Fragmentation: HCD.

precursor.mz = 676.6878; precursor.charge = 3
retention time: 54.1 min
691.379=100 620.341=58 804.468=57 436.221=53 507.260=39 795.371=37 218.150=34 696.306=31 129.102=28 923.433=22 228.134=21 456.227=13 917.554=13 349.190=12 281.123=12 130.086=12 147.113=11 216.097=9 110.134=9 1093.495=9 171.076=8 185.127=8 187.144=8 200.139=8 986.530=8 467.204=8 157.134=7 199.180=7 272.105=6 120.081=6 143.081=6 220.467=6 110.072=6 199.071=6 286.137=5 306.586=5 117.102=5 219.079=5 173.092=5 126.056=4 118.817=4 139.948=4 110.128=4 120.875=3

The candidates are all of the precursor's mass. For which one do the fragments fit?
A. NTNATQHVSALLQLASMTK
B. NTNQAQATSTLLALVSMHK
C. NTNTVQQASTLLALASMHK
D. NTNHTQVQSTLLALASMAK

D
The number of matched b and y ions is 2 for A, 2 for B, 2 for C and 14 for D.

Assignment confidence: 0.99
Ion assignments: y7 = 691.379, y6 = 620.341, y8 = 804.468, y4 = 436.221, y5 = 507.260, b7 = 795.371, y2 = 218.150, b6 = 696.306, y1-H2O = 129.102, b8 = 923.433, internal QV = 228.134, y9 = 917.554, y3 = 349.190, y1-NH3 = 130.086, y1 = 147.113, b2 = 216.097, b10-H2O = 1093.495, internal LA = 185.127, y2-H2O = 200.139, b4 = 467.204, internal LA-CO = 157.134, Imm-H = 110.072, b2-NH3 = 199.071, internal SM = 219.079